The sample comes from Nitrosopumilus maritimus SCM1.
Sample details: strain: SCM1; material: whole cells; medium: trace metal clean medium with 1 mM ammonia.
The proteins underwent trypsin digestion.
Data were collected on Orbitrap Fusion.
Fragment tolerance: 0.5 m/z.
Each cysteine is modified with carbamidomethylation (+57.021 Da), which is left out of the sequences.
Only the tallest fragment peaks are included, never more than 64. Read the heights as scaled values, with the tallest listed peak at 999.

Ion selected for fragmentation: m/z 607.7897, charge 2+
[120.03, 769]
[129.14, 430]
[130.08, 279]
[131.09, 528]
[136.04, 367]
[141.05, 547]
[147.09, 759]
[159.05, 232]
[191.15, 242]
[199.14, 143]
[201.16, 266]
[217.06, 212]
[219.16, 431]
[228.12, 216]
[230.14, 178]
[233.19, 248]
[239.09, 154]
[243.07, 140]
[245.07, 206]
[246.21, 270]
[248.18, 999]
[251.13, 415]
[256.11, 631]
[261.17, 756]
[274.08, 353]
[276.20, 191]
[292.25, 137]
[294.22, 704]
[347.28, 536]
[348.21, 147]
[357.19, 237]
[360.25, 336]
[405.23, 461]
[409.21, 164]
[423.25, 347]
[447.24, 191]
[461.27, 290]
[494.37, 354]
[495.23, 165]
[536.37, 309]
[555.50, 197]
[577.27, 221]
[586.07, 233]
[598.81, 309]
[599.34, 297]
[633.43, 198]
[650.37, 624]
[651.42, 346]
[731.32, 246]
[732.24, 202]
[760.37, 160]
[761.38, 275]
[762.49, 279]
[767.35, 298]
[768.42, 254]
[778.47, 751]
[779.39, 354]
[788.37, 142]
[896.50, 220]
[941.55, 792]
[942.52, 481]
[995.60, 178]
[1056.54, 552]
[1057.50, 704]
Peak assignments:
147.09 → y(1)
294.22 → y(2)
423.25 → y(3)
536.37 → y(4)
650.37 → y(5)
778.47 → y(6)
941.55 → y(7)
1056.54 → y(8)
159.05 → b(2)
274.08 → b(3)
129.14 → y(1)-H2O
276.20 → y(2)-H2O
761.38 → y(6)-NH3
141.05 → b(2)-H2O
256.11 → b(3)-H2O
131.09 → a(2)
246.21 → a(3)
409.21 → a(4)
598.81 → prec-H2O(2+)
120.03 → imm(F)
136.04 → imm(Y)
651.42 → y(5) iso1
779.39 → y(6) iso1
942.52 → y(7) iso1
Shortlist:
1. GTDYQNLEFK (confidence 99%)
Chemical formula: C54H79N13O19
Calculated monoisotopic mass: 1213.5615 Da
Error: +2.7 ppm
Share of listed intensity explained: 49%
Bond coverage: 8 of 9
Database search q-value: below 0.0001
Species: Nitrosopumilus maritimus
Observed mass: 1213.565 Da